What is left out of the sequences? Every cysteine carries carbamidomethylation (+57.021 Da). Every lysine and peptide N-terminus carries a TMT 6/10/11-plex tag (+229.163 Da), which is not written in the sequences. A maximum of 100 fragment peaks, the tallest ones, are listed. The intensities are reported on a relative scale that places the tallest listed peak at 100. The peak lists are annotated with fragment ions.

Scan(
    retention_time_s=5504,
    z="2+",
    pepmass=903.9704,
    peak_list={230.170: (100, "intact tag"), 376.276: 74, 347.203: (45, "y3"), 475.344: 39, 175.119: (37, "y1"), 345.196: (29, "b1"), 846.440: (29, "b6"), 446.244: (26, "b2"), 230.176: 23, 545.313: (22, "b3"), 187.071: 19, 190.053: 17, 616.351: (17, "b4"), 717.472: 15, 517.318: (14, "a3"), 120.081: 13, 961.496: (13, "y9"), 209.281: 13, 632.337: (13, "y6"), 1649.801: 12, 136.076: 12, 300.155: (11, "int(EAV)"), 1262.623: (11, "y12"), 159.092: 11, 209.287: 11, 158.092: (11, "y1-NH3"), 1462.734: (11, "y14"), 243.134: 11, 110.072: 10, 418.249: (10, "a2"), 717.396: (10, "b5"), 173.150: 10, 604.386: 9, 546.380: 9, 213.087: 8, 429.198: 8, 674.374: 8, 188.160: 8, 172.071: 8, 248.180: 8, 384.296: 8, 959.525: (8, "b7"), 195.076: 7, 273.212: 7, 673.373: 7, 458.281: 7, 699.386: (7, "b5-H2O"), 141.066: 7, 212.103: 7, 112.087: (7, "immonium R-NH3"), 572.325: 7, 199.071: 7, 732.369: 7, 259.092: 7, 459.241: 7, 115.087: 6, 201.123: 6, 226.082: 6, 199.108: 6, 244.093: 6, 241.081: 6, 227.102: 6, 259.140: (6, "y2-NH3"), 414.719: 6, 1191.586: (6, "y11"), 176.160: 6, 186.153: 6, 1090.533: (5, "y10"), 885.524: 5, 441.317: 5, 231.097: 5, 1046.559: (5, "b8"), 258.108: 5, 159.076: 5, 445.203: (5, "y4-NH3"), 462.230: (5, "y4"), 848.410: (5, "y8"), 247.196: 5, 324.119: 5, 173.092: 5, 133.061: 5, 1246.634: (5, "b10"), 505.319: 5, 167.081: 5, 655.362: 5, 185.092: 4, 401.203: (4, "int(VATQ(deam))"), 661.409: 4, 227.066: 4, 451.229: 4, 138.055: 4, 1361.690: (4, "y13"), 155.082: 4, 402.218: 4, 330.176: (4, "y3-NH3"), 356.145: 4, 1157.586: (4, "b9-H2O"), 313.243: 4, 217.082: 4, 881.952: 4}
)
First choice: DTVATQ(deam)LSEAVDATR
Probability: 99%
Other candidates: none in contention
Molecular formula: C72[13C]4H128N19[15N]O30; Calculated mass: 1805.9210 Da; Mass error: +2.9 ppm; Matched intensity: 45%; Backbone bonds with an ion: 13 of 14; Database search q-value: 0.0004

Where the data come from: The sample analysed here came from Homo sapiens. The sample: run type: fraction series; material: cells; fraction: 1. Digestion enzyme: trypsin. Spectra from Q Exactive HF, fragmentation method HCD.